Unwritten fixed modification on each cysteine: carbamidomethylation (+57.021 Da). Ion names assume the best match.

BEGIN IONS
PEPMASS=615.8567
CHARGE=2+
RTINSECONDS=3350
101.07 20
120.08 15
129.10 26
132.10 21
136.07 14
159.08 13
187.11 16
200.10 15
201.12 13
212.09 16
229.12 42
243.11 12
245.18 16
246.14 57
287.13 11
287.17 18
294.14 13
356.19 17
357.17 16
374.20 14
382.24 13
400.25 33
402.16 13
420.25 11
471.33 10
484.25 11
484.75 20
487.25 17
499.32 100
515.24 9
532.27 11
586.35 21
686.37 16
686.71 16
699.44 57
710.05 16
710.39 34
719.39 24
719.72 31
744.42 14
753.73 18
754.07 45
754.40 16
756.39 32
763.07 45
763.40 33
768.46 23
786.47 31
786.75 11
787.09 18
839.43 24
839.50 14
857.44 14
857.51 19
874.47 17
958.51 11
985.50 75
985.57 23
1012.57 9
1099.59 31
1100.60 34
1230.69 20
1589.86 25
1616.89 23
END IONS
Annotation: y1 +L 132.10; y2 +N 246.14; y3 +Q 374.20; y5 +SA 532.27; b2 +TG 159.08; b3 +K 287.17; b4 +L 400.25; b5 +V 499.32; b6 +S 586.35; b7 +L 699.44; b8 +S 786.47; b9 +A 857.51; b10 +Q 985.57; y2-NH3 229.12; y3-H2O 356.19; y3-NH3 357.17; y5-NH3 515.24; b4-H2O 382.24; b8-H2O 768.46; b9-H2O 839.50; b9-H2O++ 420.25; a5 471.33; int SAQ 287.13; Imm-Q 101.07
Peptide: TGKLVSLSAQNL
Confidence in the match: 99%
Close rivals: none in contention
Monoisotopic mass: 1229.6980 Da
Backbone bonds with an ion: 10 of 11
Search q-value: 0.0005
Source protein: Cathepsin S (CTSS, P25774)
Residues whose order the peaks leave open: T1-G2

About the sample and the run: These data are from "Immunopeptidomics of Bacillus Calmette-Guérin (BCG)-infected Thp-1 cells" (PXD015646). Experimental condition: organism: Homo sapiens infected with Mycobacterium bovis BCG; strain: THP-1; material: macrophage-like cells (PMA-differentiated); treatment: infection with BCG-GFP; extract: HLA class I-bound peptides (W6/32 immunoprecipitation); fraction: pooled odd HPLC fractions. Which protease was used? None; the peptides were measured undigested. Which instrument? Orbitrap Fusion Lumos.